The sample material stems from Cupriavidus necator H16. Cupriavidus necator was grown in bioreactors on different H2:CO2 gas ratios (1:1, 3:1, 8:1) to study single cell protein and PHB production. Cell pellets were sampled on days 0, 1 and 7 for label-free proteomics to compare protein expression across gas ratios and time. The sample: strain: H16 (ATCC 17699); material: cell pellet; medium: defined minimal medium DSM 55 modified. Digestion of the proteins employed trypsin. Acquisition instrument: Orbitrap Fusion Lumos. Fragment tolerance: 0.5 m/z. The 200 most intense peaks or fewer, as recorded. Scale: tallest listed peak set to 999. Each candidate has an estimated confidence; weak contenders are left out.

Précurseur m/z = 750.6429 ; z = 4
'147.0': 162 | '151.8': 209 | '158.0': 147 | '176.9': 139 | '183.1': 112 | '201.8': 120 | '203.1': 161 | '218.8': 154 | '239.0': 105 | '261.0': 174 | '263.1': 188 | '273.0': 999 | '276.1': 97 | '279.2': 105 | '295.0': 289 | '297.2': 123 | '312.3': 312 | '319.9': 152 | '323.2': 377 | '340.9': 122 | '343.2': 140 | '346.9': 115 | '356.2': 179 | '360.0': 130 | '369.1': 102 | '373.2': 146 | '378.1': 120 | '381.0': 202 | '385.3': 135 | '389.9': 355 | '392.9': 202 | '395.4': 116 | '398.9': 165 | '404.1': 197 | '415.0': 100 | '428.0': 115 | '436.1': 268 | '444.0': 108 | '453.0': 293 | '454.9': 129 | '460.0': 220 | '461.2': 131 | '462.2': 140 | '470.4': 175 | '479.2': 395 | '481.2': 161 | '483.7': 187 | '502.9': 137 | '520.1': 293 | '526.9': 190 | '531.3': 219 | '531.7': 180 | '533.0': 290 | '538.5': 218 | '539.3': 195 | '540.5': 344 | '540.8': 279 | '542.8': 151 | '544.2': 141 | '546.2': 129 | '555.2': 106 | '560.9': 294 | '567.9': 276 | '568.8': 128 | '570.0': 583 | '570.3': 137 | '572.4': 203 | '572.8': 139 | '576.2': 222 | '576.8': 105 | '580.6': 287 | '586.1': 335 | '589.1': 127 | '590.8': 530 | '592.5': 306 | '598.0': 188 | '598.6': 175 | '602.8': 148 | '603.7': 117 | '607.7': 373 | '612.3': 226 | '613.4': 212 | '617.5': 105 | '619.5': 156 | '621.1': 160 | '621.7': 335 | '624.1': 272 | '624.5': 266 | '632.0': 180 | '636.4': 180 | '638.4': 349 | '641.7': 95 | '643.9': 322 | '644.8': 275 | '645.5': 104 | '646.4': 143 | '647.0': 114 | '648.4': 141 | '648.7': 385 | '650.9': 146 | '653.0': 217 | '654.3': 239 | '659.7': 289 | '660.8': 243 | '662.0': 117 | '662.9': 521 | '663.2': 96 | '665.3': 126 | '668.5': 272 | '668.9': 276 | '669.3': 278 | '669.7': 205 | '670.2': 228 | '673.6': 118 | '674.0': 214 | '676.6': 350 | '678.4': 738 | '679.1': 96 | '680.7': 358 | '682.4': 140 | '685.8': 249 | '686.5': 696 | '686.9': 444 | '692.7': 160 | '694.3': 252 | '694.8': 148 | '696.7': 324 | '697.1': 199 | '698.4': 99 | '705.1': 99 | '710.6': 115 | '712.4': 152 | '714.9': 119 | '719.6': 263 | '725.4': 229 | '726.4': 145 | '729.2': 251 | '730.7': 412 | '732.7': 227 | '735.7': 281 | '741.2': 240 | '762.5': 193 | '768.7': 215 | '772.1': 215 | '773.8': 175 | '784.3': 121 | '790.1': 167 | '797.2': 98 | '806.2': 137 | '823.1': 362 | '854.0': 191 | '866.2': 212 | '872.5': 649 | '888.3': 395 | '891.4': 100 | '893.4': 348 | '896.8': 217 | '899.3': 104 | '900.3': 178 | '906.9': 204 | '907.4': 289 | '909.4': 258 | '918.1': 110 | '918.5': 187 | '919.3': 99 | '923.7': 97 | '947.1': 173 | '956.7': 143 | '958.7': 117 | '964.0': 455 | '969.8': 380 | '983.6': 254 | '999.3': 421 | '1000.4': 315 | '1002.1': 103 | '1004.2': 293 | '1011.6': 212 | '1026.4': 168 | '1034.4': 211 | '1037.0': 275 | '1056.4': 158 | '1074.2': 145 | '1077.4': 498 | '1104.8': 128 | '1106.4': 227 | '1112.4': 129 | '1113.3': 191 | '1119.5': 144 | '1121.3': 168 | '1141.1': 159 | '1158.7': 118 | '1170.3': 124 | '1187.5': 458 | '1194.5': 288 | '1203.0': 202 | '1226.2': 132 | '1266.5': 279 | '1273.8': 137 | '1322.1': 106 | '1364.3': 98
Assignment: SNAIM[Oxidation]AGQVNANPAVTDKDGKPRPFTRK, 0.99
Modified residues: oxidation on M5
Elemental formula: C127H211N41O41S
Monoisotopic mass: 2998.5407 Da
Intensity explained: 11%
Taxon: Cupriavidus necator
Order not fixed by the main ion series: S1-A3, I4-V9, P13-A14, V15-R23, P24-F25, T26-R27
Peak assignments:
b3: 273.0
b14^2: 678.4
b12: 1187.5
y17^2: 964.0
y18^2: 999.3
b9: 888.3
y14^2 or y23^3: 823.1
y16^2: 906.9
y3: 404.1
y1: 147.0
y5: 648.4
y25^2: 1364.3